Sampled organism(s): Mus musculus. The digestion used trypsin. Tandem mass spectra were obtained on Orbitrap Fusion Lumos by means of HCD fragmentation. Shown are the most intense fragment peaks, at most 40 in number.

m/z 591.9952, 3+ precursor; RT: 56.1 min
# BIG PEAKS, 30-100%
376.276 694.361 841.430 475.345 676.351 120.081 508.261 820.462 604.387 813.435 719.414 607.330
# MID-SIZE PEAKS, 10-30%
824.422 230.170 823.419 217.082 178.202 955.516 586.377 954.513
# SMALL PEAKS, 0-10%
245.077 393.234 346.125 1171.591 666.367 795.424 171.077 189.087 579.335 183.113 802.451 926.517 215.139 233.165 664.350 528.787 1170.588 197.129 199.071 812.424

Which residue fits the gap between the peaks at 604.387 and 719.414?
Measured gap 115.027 versus residue mass 115.027: a match to aspartate (D).

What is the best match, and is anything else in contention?
(+229.16)-YDVSFITDEVK(+229.16) (confident, 99%)

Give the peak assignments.
120.081 = imm. F, 189.087 = int. TD-CO, 197.129 = int. IT-H2O, 199.071 = int. TD-H2O, 215.139 = int. IT, 217.082 = int. TD, 230.170 = whole tag, 245.077 = int. DE, 346.125 = int. TDE, 376.276 = y1, 393.234 = b1, 475.345 = y2, 508.261 = b2, 579.335 = a3, 586.377 = y3-H2O, 604.387 = y3, 607.330 = b3, 666.367 = a4, 676.351 = b4-H2O, 694.361 = b4, 719.414 = y4, 802.451 = y5-H2O, 813.435 = a5, 820.462 = y5, 823.419 = b5-H2O, 841.430 = b5, 926.517 = a6, 954.513 = b6, 1170.588 = b8

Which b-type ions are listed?
b1, b2, b3, b4, b5, b6 and b8.

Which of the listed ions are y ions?
y1, y2, y3, y4 and y5.

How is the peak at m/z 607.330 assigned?
The peak at m/z 607.330 comes from b3, that is, the first 3 residues (YDV), charge 1+.

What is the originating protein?
Microsomal triglyceride transfer protein large subunit (Mttp, O08601), residues 511 to 521.